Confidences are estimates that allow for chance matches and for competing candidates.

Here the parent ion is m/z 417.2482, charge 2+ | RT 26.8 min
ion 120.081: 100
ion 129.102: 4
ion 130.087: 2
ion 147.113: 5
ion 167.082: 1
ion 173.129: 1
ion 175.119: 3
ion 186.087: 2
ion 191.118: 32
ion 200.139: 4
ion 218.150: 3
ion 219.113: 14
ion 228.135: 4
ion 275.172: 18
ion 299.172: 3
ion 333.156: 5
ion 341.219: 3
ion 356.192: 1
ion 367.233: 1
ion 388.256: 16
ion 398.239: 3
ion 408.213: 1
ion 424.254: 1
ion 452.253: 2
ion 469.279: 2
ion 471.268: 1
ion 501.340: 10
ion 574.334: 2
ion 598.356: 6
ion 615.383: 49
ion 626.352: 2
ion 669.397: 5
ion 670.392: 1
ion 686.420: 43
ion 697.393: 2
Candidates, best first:
#1 FANLLGAK (99%)
Modified residues: none | Precursor mass error: +1.4 ppm | Share of listed intensity explained: 93% | Backbone bonds with an ion: 7 of 7 | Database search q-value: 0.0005 | Organism: Cellulophaga lytica | Cleavage: one end was not made by the enzyme
Fragment ions: 120.081 imm F; 129.102 y1-H2O; 130.087 y1-NH3; 147.113 y1; 186.087 int. AN; 191.118 a2; 200.139 y2-H2O; 218.150 y2; 219.113 b2; 228.135 int. NL; 275.172 y3; 299.172 int. ANL; 333.156 b3; 341.219 int. NLL; 388.256 y4; 398.239 int. NLLG; 501.340 y5; 598.356 y6-NH3; 615.383 y6; 669.397 y7-NH3; 686.420 y7

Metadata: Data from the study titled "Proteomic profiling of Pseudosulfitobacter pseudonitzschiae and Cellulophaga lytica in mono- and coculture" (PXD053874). The study's record names Cellulophaga lytica and Pseudosulfitobacter pseudonitzschiae. The sample: material: cells from agar colonies; medium: RMAR agar (1.2% agar). Cleaved with trypsin. Spectra were acquired by HCD fragmentation; the instrument was Orbitrap Exploris 480.